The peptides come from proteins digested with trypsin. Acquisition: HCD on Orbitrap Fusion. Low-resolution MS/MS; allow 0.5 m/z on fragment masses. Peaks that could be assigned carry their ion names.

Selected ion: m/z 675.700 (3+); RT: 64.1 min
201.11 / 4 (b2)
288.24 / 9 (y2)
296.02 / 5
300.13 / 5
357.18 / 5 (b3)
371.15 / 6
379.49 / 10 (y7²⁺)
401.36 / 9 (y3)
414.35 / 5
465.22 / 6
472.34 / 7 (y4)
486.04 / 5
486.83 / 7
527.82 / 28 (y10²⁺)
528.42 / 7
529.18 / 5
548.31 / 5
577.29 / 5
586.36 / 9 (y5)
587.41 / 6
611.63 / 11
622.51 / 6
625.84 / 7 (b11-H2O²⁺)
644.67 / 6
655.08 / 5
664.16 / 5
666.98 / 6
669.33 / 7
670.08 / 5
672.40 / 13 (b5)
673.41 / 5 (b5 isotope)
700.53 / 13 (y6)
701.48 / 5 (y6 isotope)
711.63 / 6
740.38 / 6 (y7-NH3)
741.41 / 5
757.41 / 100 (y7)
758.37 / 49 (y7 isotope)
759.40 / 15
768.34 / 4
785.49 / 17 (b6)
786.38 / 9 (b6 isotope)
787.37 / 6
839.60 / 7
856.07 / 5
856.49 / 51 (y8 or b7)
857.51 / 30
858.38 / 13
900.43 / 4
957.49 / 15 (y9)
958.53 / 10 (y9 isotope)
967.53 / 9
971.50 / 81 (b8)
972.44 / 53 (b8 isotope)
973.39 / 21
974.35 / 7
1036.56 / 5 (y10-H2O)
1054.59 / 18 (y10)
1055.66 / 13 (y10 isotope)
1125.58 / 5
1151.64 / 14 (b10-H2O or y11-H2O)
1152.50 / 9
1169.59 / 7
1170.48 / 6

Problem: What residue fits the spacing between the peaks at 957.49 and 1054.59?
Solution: Between the peaks lies a gap of 97.10, matching proline (P), for which the residue mass is 97.05.

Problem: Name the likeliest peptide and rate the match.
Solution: SLREWLADPTVGNNAIIR
Match confidence: firm

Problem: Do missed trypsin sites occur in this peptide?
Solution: Yes; the enzyme missed 1, after R3.

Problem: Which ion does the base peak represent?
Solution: At m/z 757.41: y7, corresponding to the last 7 residues (GNNAIIR), charge 1+.